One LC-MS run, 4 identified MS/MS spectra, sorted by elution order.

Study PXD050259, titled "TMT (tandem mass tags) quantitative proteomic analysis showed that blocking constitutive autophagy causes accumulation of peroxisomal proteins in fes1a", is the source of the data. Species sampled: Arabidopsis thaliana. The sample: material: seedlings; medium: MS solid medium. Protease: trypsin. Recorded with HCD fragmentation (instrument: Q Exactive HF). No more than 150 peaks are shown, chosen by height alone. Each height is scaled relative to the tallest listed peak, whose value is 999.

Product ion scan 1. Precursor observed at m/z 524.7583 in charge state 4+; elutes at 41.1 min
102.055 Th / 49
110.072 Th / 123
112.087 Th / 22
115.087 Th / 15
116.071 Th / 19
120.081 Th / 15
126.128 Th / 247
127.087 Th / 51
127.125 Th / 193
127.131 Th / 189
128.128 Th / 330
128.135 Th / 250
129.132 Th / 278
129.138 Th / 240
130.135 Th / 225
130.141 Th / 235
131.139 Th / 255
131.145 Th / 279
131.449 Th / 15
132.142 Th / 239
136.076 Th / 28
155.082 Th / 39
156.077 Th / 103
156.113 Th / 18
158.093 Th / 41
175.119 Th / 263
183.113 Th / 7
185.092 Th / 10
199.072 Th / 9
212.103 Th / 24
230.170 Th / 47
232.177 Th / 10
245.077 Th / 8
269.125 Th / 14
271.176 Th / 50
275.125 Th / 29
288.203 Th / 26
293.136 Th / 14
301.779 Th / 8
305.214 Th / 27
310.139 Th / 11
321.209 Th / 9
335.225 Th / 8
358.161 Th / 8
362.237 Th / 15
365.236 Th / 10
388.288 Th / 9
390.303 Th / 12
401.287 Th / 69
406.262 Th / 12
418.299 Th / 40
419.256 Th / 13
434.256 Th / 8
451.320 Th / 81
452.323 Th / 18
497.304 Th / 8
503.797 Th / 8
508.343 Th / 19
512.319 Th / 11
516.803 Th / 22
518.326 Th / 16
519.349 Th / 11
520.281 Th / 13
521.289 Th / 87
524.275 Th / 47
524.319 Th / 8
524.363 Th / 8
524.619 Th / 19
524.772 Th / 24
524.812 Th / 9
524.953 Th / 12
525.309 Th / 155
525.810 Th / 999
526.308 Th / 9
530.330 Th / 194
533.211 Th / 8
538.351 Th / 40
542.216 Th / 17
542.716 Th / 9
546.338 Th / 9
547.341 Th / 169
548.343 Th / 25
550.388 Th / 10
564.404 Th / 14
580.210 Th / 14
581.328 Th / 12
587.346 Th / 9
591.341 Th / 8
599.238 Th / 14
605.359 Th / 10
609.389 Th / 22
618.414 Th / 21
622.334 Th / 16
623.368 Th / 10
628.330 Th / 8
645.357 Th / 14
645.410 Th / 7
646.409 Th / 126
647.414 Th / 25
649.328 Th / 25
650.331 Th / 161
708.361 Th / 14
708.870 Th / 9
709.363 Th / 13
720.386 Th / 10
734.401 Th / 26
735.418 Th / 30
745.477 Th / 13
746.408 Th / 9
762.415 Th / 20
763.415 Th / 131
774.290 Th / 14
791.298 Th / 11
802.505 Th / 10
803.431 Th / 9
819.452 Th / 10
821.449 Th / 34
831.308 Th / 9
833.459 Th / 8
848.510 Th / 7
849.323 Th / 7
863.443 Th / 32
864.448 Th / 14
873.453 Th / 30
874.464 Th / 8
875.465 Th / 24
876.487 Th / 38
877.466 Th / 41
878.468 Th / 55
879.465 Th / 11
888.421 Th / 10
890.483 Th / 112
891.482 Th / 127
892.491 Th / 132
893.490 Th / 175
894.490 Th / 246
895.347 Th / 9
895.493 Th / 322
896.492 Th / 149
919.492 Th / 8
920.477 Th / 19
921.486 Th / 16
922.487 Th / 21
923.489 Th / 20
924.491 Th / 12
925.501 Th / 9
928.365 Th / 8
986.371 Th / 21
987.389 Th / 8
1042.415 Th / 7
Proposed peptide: (+304.21)-LEVVGPGGPPDGHGDDHH
How sure: 0.99
Molecular formula: C84[13C]7H135N25[15N]2O30 | Precursor error: -0.1 ppm
Peak identities: {"102.055": "imm E", "110.072": "imm H", "126.128": "reporter", "127.125": "reporter", "127.131": "reporter", "128.128": "reporter", "128.135": "reporter", "129.132": "reporter", "129.138": "reporter", "130.135": "reporter", "130.141": "reporter", "131.139": "reporter", "131.145": "reporter", "132.142": "reporter", "156.077": "y1", "275.125": "y2-H2O", "293.136": "y2", "305.214": "tag ion", "390.303": "a1", "418.299": "b1", "519.349": "a2", "533.211": "y10-H2O 2+", "542.216": "y10 2+", "542.716": "y10 2+ isotope", "547.341": "b2", "548.343": "b2 isotope", "580.210": "y5", "599.238": "y12 2+", "618.414": "a3", "646.409": "b3", "647.414": "b3 isotope", "745.477": "b4", "774.290": "y7", "802.505": "b5", "986.371": "y9"}
Likely interfering peptide: (+304.21)-NVSEEVASK(+304.21), charge 3, m/z 524.30; its peaks: y1 451.320, b2 518.326, y2 538.351, b3 605.359, y3 609.389, b4 734.401, b5 863.443

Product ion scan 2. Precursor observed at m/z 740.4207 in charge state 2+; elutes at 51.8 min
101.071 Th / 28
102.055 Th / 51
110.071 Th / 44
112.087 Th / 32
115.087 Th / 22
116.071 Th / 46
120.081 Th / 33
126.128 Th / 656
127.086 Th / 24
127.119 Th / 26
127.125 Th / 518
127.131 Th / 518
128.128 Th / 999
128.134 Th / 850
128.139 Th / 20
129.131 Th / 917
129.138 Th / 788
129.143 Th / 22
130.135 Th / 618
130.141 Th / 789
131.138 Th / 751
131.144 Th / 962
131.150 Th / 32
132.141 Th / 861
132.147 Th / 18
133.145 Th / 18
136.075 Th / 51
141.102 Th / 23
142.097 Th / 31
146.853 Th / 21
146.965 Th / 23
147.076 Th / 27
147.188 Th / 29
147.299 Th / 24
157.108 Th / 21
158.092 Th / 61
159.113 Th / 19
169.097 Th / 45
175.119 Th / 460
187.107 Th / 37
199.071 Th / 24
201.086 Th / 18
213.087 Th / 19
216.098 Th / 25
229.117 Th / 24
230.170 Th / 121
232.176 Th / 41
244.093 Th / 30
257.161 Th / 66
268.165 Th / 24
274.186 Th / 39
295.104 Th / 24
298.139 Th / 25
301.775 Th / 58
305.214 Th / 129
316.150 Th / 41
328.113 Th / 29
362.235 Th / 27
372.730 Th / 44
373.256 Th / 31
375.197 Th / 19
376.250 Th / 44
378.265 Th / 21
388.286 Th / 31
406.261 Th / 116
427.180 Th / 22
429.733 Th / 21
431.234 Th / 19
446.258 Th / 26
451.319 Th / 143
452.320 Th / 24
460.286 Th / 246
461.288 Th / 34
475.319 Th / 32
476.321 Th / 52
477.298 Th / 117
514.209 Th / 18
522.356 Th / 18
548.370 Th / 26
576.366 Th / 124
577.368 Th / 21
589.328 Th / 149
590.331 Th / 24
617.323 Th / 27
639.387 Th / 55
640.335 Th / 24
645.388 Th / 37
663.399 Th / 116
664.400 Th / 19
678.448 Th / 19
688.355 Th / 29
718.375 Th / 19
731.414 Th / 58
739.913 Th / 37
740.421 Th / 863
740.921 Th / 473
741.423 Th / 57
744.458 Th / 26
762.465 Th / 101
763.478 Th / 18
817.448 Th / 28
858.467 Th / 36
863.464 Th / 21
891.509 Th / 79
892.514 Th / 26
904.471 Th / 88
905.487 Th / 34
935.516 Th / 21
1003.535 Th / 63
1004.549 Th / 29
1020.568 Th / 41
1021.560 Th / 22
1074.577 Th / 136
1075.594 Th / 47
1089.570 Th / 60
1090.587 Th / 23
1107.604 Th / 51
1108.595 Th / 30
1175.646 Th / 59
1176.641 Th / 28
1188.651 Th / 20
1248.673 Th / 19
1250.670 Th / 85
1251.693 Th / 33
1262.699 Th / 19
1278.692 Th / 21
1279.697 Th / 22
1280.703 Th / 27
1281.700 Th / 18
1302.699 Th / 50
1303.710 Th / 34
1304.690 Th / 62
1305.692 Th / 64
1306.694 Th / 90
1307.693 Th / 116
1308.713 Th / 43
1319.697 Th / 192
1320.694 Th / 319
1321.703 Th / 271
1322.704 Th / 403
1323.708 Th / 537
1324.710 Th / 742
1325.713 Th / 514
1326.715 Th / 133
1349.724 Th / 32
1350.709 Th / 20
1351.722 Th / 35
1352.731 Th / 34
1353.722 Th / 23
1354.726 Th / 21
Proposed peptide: (+304.21)-TAVSVEESVVR
How sure: 0.99
Molecular formula: C57[13C]7H111N15[15N]2O22 | Precursor error: +0.2 ppm
Peak identities: {"102.055": "imm E", "112.087": "imm R-NH3", "126.128": "reporter", "127.119": "reporter", "127.125": "reporter", "127.131": "reporter", "128.128": "reporter", "128.134": "reporter", "128.139": "reporter", "129.131": "reporter", "129.138": "reporter", "129.143": "reporter", "130.135": "reporter", "130.141": "reporter", "131.138": "reporter", "131.144": "reporter", "131.150": "reporter", "132.141": "reporter", "132.147": "reporter", "133.145": "reporter", "157.108": "y1-H2O", "158.092": "y1-NH3", "175.119": "y1", "257.161": "y2-NH3", "274.186": "y2", "298.139": "int. SVE-H2O", "305.214": "tag ion", "316.150": "int. SVE", "373.256": "y3", "378.265": "a1", "406.261": "b1", "460.286": "y4", "461.288": "y4 isotope", "477.298": "b2", "548.370": "a3", "576.366": "b3", "577.368": "b3 isotope", "589.328": "y5", "590.331": "y5 isotope", "645.388": "b4-H2O", "663.399": "b4", "664.400": "b4 isotope", "718.375": "y6", "731.414": "parent-H2O 2+", "740.421": "parent 2+", "740.921": "parent 2+ isotope", "741.423": "parent 2+ 2nd isotope", "744.458": "b5-H2O", "762.465": "b5", "817.448": "y7", "891.509": "b6", "892.514": "b6 isotope", "904.471": "y8", "1003.535": "y9", "1074.577": "y10", "1089.570": "b8-H2O", "1188.651": "b9-H2O"}

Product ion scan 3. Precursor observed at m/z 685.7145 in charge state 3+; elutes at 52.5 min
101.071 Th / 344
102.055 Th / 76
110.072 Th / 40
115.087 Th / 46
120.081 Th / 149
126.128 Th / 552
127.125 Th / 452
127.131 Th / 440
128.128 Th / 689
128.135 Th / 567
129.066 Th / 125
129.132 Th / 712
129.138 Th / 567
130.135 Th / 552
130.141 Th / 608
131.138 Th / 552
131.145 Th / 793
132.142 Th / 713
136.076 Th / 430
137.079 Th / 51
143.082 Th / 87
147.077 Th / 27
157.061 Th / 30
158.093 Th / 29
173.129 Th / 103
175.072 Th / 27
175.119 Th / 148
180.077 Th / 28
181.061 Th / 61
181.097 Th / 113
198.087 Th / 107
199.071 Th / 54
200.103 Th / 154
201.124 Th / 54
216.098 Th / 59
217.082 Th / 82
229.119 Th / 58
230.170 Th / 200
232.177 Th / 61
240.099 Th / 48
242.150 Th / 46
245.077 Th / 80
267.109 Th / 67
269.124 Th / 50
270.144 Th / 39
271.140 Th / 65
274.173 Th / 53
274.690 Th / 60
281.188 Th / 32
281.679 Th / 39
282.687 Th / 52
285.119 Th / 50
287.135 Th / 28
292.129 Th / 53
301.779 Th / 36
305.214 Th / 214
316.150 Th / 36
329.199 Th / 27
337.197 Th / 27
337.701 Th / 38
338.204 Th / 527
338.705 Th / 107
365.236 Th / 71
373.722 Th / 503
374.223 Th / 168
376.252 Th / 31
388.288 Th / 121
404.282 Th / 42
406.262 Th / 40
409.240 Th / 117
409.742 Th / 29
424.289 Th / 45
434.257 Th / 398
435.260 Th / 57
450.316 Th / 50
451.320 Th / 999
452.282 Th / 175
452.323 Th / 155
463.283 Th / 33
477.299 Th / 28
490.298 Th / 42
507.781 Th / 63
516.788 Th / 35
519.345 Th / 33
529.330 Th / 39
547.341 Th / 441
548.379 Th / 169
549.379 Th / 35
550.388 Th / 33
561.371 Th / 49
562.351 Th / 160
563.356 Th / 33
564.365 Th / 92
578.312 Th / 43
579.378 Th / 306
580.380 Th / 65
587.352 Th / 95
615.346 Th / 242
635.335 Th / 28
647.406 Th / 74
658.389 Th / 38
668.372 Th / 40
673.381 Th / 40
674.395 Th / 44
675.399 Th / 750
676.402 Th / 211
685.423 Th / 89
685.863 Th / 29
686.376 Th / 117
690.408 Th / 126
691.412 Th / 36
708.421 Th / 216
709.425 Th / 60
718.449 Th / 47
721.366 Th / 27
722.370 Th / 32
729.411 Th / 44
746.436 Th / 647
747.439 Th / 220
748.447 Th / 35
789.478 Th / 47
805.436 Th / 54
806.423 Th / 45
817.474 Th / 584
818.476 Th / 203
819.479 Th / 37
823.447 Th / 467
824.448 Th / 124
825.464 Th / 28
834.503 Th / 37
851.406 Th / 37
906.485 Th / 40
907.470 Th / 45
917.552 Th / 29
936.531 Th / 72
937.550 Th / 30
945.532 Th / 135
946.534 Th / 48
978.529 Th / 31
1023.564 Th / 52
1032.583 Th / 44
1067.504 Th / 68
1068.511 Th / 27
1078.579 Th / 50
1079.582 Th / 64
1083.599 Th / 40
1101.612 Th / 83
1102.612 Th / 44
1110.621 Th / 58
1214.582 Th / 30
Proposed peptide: (+304.21)-ELQAAQSSIDEQK(+304.21)
How sure: 0.99
Molecular formula: C75[13C]14H149N19[15N]4O31 | Precursor error: +3.7 ppm
Peak identities: {"101.071": "imm Q", "102.055": "imm E", "115.087": "int. AA-CO", "126.128": "reporter", "127.125": "reporter", "127.131": "reporter", "128.128": "reporter", "128.135": "reporter", "129.132": "reporter", "129.138": "reporter", "130.135": "reporter", "130.141": "reporter", "131.138": "reporter", "131.145": "reporter", "132.142": "reporter", "143.082": "int. AA", "147.077": "int. SS-CO", "157.061": "int. SS-H2O", "173.129": "int. SI-CO", "175.072": "int. SS", "198.087": "int. QS-H2O", "200.103": "int. QA", "201.124": "int. SI", "216.098": "int. QS", "217.082": "int. DE-CO", "229.119": "int. ID", "242.150": "int. LQ", "245.077": "int. DE", "269.124": "int. AQS-H2O", "271.140": "int. QAA", "281.679": "y2-NH3 2+", "287.135": "int. AQS", "305.214": "tag ion", "316.150": "int. SID", "406.262": "a1", "434.257": "b1", "435.260": "b1 isotope", "451.320": "y1", "452.323": "y1 isotope", "519.345": "a2", "529.330": "b2-H2O", "547.341": "b2", "561.371": "y2-H2O", "562.351": "y2-NH3", "563.356": "y2-NH3 isotope", "579.378": "y2", "580.380": "y2 isotope", "647.406": "a3", "675.399": "b3", "676.402": "b3 isotope", "690.408": "y3-H2O", "691.412": "y3-H2O isotope", "708.421": "y3", "709.425": "y3 isotope", "729.411": "b4-NH3", "746.436": "b4", "747.439": "b4 isotope", "748.447": "b4 2nd isotope", "789.478": "a5", "805.436": "y4-H2O", "806.423": "y4-NH3", "817.474": "b5", "818.476": "b5 isotope", "819.479": "b5 2nd isotope", "823.447": "y4", "824.448": "y4 isotope", "936.531": "y5", "945.532": "b6", "946.534": "b6 isotope", "1023.564": "y6"}

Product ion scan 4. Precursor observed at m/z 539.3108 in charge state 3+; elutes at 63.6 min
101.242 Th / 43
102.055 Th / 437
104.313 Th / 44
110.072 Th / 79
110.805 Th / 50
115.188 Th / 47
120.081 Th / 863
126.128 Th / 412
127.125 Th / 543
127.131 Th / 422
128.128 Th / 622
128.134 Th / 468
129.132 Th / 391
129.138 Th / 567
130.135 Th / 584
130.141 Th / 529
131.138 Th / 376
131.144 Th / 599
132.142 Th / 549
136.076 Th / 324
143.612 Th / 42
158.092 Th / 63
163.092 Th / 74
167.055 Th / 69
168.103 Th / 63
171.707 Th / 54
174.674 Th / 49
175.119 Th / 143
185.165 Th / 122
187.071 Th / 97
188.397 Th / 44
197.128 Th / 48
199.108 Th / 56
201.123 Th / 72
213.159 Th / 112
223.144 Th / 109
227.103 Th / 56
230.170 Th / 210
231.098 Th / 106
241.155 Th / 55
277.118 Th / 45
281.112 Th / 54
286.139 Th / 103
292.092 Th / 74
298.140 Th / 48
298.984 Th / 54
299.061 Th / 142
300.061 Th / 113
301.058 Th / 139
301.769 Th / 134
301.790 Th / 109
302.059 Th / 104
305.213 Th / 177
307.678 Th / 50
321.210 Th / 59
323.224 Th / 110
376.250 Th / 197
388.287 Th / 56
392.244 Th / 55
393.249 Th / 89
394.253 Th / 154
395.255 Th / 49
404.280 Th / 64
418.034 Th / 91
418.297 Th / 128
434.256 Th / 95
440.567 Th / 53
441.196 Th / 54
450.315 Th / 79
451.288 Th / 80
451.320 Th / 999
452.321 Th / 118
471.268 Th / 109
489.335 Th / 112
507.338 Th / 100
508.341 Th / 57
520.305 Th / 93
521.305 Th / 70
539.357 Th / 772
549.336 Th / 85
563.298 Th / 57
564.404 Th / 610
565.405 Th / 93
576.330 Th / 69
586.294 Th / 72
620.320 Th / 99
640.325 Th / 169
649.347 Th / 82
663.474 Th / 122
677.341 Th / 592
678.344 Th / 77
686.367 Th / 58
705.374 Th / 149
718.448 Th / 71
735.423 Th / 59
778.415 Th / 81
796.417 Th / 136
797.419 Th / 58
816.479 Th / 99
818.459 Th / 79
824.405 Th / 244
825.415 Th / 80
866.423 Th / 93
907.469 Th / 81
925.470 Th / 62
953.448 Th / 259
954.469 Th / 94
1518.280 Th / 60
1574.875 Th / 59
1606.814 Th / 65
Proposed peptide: (+304.21)-EEGGFEVIK(+304.21)
How sure: 0.99
Molecular formula: C61[13C]14H120N12[15N]4O22 | Precursor error: -0.5 ppm
Peak identities: {"102.055": "imm E", "120.081": "imm F", "126.128": "reporter", "127.125": "reporter", "127.131": "reporter", "128.128": "reporter", "128.134": "reporter", "129.132": "reporter", "129.138": "reporter", "130.135": "reporter", "130.141": "reporter", "131.138": "reporter", "131.144": "reporter", "132.142": "reporter", "305.213": "tag ion", "434.256": "b1", "451.320": "y1", "452.321": "y1 isotope", "563.298": "b2", "564.404": "y2", "565.405": "y2 isotope", "620.320": "b3", "649.347": "a4", "663.474": "y3", "677.341": "b4", "678.344": "b4 isotope", "796.417": "a5", "797.419": "a5 isotope", "824.405": "b5", "825.415": "b5 isotope", "953.448": "b6"}